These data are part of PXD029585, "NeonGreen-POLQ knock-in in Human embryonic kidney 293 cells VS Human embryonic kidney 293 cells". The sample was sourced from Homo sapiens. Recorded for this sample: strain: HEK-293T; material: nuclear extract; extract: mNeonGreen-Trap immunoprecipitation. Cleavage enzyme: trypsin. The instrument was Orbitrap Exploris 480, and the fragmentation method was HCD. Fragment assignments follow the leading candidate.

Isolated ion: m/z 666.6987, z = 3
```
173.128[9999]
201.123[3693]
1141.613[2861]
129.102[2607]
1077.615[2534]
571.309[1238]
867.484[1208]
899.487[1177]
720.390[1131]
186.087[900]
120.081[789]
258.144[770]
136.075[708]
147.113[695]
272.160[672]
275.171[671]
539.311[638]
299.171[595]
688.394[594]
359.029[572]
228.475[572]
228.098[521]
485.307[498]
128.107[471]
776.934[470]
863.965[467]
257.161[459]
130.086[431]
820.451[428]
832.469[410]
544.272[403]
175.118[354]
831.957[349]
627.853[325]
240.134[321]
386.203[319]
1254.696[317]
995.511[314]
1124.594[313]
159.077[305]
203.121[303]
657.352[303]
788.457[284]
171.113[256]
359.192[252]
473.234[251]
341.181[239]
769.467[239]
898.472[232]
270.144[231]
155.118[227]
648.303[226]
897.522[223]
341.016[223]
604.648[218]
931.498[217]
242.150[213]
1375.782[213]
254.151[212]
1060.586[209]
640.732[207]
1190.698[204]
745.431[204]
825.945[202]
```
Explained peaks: 147.11 = y1 +K; 275.17 = y2 +Q; 485.31 = y4 +PI; 769.47 = y6 +RQ; 897.52 = y7 +Q; 1141.61 = y9 +PM(ox); 571.31 = y9^2; 1254.70 = y10 +I; 627.85 = y10^2; 720.39 = y12^2 +GQ; 776.93 = y13^2 +L; 820.45 = y14^2 +S; 863.97 = y15^2 +S; 899.49 = y16^2 +A; 201.12 = b2 +TV; 272.16 = b3 +A; 359.19 = b4 +S; 129.10 = y1-18; 130.09 = y1-17; 257.16 = y2-18; 258.14 = y2-17; 1077.62 = y9-64; 1124.59 = y9-17; 539.31 = y9-64^2; 1190.70 = y10-64; 1375.78 = y12-64; 688.39 = y12-64^2; 867.48 = y16-64^2; 254.15 = b3-18; 341.18 = b4-18; 173.13 = a2; 159.08 = internal AS; 171.11 = internal VA; 186.09 = internal GQ; 242.15 = internal QI; 299.17 = internal LGQ; 386.20 = internal SLGQ
Plausible peptides:
1. TVASSLGQIPM(ox)QRQPIQK, probability 99%
Chemical formula: C85H148N26O27S | Error: +0.7 ppm | Intensity explained: 80% | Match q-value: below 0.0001 | From protein: Zinc finger protein 346 (ZNF346, Q9UL40) | Protein's organism: Homo sapiens | Order not fixed by the main ion series: T1-V2, G7-Q8, P10-M11, R13-Q14, P15-I16